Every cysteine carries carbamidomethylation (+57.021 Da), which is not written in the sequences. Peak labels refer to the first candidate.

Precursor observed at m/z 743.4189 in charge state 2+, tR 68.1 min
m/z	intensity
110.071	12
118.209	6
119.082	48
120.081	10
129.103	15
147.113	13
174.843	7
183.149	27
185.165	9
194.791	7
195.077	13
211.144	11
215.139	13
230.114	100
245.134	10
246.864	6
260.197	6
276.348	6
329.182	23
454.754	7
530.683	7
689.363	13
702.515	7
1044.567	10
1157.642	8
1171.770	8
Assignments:
- b2, 230.114
- b3, 329.182
- y1-H2O, 129.103
- y1, 147.113
- y5, 689.363
- H immonium, 110.071
- y8, 1044.567
- y9, 1157.642
- y2, 260.197
Best hit: TQVLEILHEYLK (prob. 99%)
Mods: none
Mass error: -0.4 ppm
Share of listed intensity explained: 50%
Bond coverage: 6 of 11
Measured neutral mass: 1484.823 Da
Residues the ladder does not order: T1-Q2, E5-L7, H8-Y10

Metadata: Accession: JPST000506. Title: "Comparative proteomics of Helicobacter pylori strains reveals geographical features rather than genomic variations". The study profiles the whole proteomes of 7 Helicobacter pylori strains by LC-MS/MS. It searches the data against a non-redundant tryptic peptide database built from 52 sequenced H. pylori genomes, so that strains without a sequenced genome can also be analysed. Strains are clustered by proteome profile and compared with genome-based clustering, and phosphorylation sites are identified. The sample: organism: Helicobacter pylori. Protease for the digest: trypsin.